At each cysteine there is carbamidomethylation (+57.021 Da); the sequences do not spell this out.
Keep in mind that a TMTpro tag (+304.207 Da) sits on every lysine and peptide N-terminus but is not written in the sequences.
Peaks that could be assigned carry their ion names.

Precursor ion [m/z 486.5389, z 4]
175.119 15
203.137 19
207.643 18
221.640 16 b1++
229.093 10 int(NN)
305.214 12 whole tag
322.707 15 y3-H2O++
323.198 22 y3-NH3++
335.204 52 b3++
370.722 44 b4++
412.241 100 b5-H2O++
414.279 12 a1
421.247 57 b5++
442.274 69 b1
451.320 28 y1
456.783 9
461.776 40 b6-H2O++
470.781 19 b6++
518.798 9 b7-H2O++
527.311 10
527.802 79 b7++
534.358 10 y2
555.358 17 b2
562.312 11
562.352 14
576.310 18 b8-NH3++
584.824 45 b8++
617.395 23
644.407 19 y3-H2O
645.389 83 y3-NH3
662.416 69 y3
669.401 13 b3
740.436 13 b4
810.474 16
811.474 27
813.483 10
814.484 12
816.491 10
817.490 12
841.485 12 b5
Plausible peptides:
1. HLNATVNNLQT(-h2o)K, fairly confident, 90%
Calculated mass: 1942.1245 Da; Mass error: +1.0 ppm; Neutral mass: 1942.126 Da; Order not fixed by the main ion series: none

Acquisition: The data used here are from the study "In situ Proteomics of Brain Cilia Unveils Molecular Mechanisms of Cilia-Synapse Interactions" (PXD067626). Organism(s): Mus musculus. The sample: extract: streptavidin-enriched biotinylated proteins; fraction: fraction 9. The digesting enzyme was trypsin. Fragmentation was carried out by HCD.